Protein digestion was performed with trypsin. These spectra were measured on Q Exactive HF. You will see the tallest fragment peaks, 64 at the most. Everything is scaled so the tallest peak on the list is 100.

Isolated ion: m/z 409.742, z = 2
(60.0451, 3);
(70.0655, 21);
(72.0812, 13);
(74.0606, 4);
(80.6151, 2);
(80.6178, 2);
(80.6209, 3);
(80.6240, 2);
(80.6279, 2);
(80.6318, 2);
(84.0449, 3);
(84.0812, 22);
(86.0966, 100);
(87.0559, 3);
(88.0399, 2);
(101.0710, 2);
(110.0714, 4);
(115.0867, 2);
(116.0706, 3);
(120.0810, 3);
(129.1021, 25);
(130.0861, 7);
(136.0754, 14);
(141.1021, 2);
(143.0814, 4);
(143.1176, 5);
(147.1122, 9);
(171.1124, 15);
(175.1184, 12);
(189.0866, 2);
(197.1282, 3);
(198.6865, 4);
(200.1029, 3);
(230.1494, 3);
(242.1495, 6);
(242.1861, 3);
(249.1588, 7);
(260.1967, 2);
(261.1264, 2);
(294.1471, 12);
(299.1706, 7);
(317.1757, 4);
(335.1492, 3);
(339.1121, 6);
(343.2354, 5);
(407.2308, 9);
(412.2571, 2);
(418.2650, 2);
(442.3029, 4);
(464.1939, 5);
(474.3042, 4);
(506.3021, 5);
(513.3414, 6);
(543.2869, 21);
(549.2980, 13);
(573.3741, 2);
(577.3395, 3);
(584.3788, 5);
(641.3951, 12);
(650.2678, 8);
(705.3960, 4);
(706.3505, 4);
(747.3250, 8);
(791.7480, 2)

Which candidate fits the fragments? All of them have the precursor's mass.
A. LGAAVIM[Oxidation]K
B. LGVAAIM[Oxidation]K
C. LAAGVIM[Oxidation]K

Result: A, LGAAVIM[Oxidation]K.

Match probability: 99%
Interpreted peaks:
y1 147.11
y2 294.15
y3 407.23
y4 506.30
y5 577.34
y7 705.40
b2 171.11
b3 242.15
b5 412.26
y1-H2O 129.10
y1-NH3 130.09
y2-CH4SO 230.15
y3-CH4SO 343.24
y4-CH4SO 442.30
y5-CH4SO 513.34
y6-CH4SO 584.38
y7-CH4SO 641.40
a2 143.12
int GAA 200.10
int GAAV 299.17
imm. V 72.08
imm. K-NH3 84.08
imm. L/I 86.10